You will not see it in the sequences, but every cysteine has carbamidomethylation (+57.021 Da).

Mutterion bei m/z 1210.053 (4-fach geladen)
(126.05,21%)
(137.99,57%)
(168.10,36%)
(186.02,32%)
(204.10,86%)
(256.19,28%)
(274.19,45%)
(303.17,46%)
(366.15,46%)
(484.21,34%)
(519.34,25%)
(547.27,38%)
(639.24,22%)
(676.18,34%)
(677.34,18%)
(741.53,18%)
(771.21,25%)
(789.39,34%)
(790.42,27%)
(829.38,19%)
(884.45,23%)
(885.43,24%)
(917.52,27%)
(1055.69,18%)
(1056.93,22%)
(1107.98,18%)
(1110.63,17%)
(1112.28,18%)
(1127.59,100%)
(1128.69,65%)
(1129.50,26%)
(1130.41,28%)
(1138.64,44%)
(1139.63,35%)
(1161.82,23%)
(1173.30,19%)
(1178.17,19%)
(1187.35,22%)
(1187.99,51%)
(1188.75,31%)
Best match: no peptide assigned
Measured neutral mass: 4836.183 Da

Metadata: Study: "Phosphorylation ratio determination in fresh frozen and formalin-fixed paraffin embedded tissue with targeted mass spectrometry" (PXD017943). Material from Homo sapiens was analysed. Conditions of this sample: material: fresh frozen brain tissue; clinical group: normal brain. Run on Orbitrap Fusion Lumos. Low-resolution MS/MS; allow 0.5 m/z on fragment masses.